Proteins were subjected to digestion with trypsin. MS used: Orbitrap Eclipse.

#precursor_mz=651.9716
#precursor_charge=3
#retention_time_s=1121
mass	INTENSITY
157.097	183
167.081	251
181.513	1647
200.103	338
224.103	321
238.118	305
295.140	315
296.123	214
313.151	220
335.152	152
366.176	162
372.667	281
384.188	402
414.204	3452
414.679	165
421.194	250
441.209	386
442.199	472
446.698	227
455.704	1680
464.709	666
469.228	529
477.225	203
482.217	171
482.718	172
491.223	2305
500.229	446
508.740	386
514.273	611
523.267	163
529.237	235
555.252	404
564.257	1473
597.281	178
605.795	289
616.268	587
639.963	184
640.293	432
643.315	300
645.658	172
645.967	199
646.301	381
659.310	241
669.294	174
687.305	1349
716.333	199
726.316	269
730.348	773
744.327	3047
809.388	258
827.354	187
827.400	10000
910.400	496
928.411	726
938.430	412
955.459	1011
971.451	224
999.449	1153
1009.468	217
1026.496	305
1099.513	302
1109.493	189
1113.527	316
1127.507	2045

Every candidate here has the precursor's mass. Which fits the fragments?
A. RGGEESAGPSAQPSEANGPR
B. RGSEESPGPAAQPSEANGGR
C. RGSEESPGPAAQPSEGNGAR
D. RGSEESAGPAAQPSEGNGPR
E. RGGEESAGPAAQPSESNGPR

Pick A, RGGEESAGPSAQPSEANGPR.

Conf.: 99%
Fragment annotation:
AQ internal: 200.103
QPS-H2O internal: 295.140
QPS internal: 313.151
b7-H2O++: 335.152
b8++: 372.667
PSAQ internal: 384.188
y8++: 414.204
b9++: 421.194
b10-H2O++: 455.704
b10++: 464.709
y9-H2O++: 469.228
b11-H2O++: 491.223
b11++: 500.229
y5: 514.273
b5: 529.237
b12-H2O++: 555.252
b12++: 564.257
y12-NH3++: 597.281
y12++: 605.795
b6: 616.268
y6: 643.315
precursor-H2O+++: 645.967
precursor-NH3+++: 646.301
a7: 659.310
b7-H2O: 669.294
b7: 687.305
a8: 716.333
b8-H2O: 726.316
y7: 730.348
b8: 744.327
y8-H2O: 809.388
y8: 827.400
b10-H2O: 910.400
b10: 928.411
y9-NH3: 938.430
y9: 955.459
a11: 971.451
b11: 999.449
y10-NH3: 1009.468
y10: 1026.496
a12: 1099.513
b12-H2O: 1109.493
y11: 1113.527
b12: 1127.507